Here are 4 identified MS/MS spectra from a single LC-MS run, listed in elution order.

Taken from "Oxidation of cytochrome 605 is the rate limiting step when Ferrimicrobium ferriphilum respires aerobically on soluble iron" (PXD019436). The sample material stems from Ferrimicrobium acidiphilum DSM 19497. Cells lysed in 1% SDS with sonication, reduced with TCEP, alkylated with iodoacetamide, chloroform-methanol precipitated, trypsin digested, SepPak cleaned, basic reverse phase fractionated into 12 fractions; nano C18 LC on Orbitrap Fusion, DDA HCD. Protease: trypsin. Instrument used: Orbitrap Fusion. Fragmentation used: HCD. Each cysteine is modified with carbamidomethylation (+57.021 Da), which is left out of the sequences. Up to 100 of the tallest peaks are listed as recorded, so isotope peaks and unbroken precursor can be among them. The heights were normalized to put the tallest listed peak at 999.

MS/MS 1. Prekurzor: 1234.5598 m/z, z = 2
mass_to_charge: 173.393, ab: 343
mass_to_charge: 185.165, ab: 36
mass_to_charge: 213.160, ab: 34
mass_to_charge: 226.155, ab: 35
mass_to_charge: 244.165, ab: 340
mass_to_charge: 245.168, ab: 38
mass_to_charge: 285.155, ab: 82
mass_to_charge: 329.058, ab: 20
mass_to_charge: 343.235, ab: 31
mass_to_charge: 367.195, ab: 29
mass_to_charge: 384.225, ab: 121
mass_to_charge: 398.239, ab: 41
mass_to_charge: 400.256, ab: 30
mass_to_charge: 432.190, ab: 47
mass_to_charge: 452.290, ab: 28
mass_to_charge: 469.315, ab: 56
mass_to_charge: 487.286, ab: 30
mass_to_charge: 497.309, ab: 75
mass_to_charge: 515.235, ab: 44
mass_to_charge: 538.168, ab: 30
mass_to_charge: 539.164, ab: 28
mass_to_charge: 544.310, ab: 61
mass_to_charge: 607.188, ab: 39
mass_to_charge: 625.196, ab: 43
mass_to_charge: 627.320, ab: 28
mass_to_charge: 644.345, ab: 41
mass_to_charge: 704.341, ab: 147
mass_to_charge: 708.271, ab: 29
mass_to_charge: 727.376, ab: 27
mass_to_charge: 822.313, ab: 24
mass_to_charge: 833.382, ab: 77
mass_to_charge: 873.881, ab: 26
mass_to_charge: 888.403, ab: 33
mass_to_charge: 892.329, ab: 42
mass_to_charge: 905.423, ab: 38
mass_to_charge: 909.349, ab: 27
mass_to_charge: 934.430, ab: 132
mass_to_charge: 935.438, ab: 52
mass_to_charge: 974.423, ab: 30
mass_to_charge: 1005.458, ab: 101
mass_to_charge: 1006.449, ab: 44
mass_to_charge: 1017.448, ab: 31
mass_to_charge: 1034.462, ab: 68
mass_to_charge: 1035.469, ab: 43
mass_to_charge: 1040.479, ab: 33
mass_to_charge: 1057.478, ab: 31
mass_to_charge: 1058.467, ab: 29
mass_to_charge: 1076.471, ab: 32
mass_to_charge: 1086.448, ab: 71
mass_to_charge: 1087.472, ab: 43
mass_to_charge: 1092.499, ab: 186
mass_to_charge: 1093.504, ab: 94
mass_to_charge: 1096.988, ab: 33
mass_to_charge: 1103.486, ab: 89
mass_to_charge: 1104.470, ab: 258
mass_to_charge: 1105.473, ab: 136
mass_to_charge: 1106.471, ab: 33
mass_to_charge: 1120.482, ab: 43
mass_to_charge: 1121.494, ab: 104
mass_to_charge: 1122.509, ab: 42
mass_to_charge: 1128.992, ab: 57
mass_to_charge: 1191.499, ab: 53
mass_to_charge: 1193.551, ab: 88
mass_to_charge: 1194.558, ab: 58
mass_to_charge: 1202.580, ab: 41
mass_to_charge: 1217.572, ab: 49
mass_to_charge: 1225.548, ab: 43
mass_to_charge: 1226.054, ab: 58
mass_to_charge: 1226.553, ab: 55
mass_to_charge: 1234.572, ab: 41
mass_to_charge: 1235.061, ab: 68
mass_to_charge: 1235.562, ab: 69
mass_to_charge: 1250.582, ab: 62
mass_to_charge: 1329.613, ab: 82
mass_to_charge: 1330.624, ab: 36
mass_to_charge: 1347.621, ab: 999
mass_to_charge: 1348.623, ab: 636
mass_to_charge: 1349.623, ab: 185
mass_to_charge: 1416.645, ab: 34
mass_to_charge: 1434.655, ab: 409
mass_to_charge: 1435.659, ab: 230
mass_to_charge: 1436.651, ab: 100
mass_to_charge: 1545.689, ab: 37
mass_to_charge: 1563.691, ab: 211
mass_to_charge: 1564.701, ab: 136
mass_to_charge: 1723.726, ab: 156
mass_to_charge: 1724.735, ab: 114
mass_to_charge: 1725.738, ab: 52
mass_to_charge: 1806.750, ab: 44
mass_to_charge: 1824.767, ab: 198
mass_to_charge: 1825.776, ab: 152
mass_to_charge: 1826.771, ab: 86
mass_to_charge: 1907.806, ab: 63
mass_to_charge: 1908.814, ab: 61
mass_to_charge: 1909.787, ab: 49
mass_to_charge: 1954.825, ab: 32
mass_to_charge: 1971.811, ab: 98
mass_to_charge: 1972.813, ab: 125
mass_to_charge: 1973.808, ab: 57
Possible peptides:
  IVNGIM[Oxidation]TCESPGTSATECGSGVPK (99%)
Modified residues: oxidation on M6 | Formula: C99H166N28O39S3 | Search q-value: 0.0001 | Protein: Bacterial extracellular solute-binding protein (FEAC_09250, A0A0D8FVB3) | Organism: Ferrimicrobium acidiphilum | Residues whose order the peaks leave open: I1-V2, N3-G4, P11-G12, P23-K24
Peaks accounted for: 244.165 (y2), 343.235 (y3), 400.256 (y4), 487.286 (y5), 544.310 (y6), 704.341 (y7), 833.382 (y8), 934.430 (y9), 1005.458 (y10), 1092.499 (y11), 1193.551 (y12), 1347.621 (y14), 1434.655 (y15), 1563.691 (y16), 1723.726 (y17), 1824.767 (y18), 1971.811 (y19), 213.160 (b2), 384.225 (b4), 497.309 (b5), 644.345 (b6), 905.423 (b8), 1034.462 (b9), 1121.494 (b10), 226.155 (y2-H2O), 1329.613 (y14-H2O), 1416.645 (y15-H2O), 1545.689 (y16-H2O), 1806.750 (y18-H2O), 1907.806 (y19-CH4SO), 367.195 (b4-NH3), 627.320 (b6-NH3), 727.376 (b7-H2O), 888.403 (b8-NH3), 1017.448 (b9-NH3), 1103.486 (b10-H2O), 1104.470 (b10-NH3), 185.165 (a2), 469.315 (a5), 1093.504 (a10), 1225.548 (precursor-H2O(2+)), 285.155 (int(NGI)), 432.190 (int(NGIM[Oxidation])), 245.168 (y2 13C), 935.438 (y9 13C), 1035.469 (b9 13C), 1105.473 (b10-NH3 13C), 1106.471 (b10-NH3 13C2), 1194.558 (y12 13C), 1226.054 (precursor-H2O(2+) 13C), 1226.553 (precursor-H2O(2+) 13C2), 1330.624 (y14-H2O 13C), 1348.623 (y14 13C), 1349.623 (y14 13C2), 1435.659 (y15 13C), 1436.651 (y15 13C2), 1564.701 (y16 13C), 1724.735 (y17 13C), 1725.738 (y17 13C2), 1825.776 (y18 13C), 1826.771 (y18 13C2), 1908.814 (y19-CH4SO 13C), 1972.813 (y19 13C), 1973.808 (y19 13C2)

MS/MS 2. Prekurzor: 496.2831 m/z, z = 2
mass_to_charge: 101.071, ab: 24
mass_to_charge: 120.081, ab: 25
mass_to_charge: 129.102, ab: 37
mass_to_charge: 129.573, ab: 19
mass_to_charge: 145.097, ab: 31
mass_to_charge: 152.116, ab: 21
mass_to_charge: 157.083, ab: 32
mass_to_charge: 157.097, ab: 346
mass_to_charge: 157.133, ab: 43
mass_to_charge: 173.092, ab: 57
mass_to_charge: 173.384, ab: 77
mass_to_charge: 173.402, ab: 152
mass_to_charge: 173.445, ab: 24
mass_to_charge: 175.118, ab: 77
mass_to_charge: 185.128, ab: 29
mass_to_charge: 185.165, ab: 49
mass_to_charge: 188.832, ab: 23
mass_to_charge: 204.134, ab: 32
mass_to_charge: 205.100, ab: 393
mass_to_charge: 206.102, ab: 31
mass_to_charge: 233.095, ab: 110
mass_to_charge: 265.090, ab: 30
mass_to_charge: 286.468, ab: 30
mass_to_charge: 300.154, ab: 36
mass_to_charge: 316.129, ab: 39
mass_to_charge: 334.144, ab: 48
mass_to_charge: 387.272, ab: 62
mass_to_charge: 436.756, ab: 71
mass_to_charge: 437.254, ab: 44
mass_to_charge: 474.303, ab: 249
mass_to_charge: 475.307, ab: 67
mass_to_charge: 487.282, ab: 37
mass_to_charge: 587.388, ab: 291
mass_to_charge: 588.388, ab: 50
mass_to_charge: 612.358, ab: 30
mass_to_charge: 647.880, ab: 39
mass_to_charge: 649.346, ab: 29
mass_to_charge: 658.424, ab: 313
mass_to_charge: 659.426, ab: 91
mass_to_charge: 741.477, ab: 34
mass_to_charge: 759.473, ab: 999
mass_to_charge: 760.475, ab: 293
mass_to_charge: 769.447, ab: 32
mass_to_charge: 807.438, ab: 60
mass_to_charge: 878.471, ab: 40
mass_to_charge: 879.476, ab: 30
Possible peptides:
  TMTALSIVR (99%)
Modified residues: none | Formula: C42H78N12O13S | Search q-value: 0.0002 | Protein: Glutathione import ATP-binding protein GsiA (gsiA1, A0A0D8FYT6) | Organism: Ferrimicrobium acidiphilum | Residues whose order the peaks leave open: T1-M2, I7-V8
Peaks accounted for: 175.118 (y1), 387.272 (y3), 474.303 (y4), 587.388 (y5), 658.424 (y6), 759.473 (y7), 233.095 (b2), 334.144 (b3), 436.756 (y8-H2O(2+)), 316.129 (b3-H2O), 205.100 (a2), 487.282 (precursor-H2O(2+)), 145.097 (int(TA-CO)), 157.133 (int(AL-CO)), 173.092 (int(TA)), 185.128 (int(AL)), 206.102 (a2 13C), 437.254 (y8-H2O(2+) 13C), 475.307 (y4 13C), 588.388 (y5 13C), 659.426 (y6 13C), 760.475 (y7 13C)

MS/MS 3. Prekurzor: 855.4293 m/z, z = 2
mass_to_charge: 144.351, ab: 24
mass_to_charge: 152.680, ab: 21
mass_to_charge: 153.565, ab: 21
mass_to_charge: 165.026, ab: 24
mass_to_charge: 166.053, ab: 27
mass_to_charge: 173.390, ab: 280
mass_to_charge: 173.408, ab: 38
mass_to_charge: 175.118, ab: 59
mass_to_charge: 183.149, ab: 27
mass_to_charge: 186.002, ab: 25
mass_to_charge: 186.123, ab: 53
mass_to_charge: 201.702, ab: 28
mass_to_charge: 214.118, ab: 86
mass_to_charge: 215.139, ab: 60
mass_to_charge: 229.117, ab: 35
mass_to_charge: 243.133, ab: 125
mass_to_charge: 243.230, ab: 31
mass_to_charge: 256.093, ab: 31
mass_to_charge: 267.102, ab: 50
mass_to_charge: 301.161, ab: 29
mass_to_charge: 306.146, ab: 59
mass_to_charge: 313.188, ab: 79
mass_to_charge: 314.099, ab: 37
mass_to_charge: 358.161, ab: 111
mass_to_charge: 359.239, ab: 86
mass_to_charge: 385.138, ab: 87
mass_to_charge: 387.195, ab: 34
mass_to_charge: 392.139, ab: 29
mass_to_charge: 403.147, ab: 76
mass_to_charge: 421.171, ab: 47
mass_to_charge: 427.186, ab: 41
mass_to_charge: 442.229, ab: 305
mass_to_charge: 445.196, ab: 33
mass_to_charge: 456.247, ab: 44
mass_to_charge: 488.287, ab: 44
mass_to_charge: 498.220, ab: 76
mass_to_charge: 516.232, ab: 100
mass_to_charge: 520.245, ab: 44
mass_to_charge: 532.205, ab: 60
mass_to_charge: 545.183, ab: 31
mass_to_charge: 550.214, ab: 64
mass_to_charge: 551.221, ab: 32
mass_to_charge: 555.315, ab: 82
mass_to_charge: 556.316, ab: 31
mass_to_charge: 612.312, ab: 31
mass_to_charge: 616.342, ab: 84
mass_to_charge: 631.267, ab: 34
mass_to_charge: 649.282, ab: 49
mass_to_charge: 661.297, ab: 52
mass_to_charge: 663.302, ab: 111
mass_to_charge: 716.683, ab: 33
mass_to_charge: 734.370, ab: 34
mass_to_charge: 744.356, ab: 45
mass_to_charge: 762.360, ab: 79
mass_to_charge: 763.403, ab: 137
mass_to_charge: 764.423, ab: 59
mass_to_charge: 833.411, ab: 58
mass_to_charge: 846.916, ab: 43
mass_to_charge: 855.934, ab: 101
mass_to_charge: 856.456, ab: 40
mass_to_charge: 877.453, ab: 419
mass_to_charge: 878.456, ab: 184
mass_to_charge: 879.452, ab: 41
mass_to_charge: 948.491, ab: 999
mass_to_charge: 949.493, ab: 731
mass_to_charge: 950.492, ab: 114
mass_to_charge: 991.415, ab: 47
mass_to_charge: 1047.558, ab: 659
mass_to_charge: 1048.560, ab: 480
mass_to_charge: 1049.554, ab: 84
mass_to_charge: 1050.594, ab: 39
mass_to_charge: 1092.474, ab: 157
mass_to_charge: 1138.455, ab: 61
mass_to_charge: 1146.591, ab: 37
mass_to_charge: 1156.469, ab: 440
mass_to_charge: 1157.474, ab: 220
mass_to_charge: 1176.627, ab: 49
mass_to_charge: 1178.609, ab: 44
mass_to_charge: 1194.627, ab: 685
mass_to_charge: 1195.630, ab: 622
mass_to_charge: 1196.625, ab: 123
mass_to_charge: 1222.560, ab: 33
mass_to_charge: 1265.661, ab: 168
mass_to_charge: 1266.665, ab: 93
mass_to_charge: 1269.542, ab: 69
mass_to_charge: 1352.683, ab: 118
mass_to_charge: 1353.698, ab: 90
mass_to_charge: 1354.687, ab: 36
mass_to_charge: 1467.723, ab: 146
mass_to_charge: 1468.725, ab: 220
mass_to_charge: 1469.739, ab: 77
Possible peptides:
  IEDSAFVANFQEAIR (99%)
Modified residues: none | Formula: C76H116N20O25 | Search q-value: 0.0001 | Protein: TIGR04255 family protein (FEAC_15140, A0A0D8FWV6) | Organism: Ferrimicrobium acidiphilum | Residues whose order the peaks leave open: I1-E2, A13-I14
Peaks accounted for: 175.118 (y1), 359.239 (y3), 488.287 (y4), 616.342 (y5), 763.403 (y6), 877.453 (y7), 948.491 (y8), 1047.558 (y9), 1194.627 (y10), 1265.661 (y11), 1352.683 (y12), 1467.723 (y13), 734.370 (y13(2+)), 243.133 (b2), 358.161 (b3), 445.196 (b4), 516.232 (b5), 663.302 (b6), 762.360 (b7), 833.411 (b8), 1222.560 (b11), 1176.627 (y10-H2O), 427.186 (b4-H2O), 498.220 (b5-H2O), 744.356 (b7-H2O), 215.139 (a2), 846.916 (precursor-NH3(2+)), 306.146 (int(SAF)), 403.147 (int(EDSA)), 421.171 (int(DSAF)), 442.229 (int(QEAI)), 878.456 (y7 13C), 879.452 (y7 13C2), 949.493 (y8 13C), 950.492 (y8 13C2), 1048.560 (y9 13C), 1049.554 (y9 13C2), 1195.630 (y10 13C), 1196.625 (y10 13C2), 1266.665 (y11 13C), 1353.698 (y12 13C), 1468.725 (y13 13C), 1469.739 (y13 13C2)

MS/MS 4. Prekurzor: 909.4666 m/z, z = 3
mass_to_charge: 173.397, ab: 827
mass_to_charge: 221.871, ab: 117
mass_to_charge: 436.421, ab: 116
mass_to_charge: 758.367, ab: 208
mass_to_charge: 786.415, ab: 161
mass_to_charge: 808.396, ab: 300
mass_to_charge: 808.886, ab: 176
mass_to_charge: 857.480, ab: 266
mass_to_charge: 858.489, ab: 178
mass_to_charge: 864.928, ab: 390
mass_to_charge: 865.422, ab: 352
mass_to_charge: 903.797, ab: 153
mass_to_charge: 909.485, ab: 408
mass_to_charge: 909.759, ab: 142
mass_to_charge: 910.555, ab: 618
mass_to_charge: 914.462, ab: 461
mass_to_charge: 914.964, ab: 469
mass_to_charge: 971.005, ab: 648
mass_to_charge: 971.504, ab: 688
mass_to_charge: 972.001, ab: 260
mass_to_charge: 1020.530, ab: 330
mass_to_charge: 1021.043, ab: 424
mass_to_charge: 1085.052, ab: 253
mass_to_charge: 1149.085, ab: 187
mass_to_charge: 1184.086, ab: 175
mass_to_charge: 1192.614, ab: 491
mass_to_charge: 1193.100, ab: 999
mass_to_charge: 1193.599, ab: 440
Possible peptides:
  AASISEQVLVLTDGSDDHLLTGLESR (90%)
Modified residues: none | Formula: C115H192N32O44 | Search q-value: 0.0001 | Protein: Primosomal protein N (priA1, A0A0D8FVR5) | Organism: Ferrimicrobium acidiphilum | Residues whose order the peaks leave open: A1-I4, E6-Q7, T12-R26
Peaks accounted for: 808.396 (y15(2+)), 864.928 (y16(2+)), 914.462 (y17(2+)), 971.005 (y18(2+)), 1020.530 (y19(2+)), 1149.085 (y21(2+)), 1192.614 (y22(2+)), 786.415 (b8), 1184.086 (y22-NH3(2+)), 903.797 (precursor-NH3(3+)), 865.422 (y16(2+) 13C), 914.964 (y17(2+) 13C), 971.504 (y18(2+) 13C), 972.001 (y18(2+) 13C2)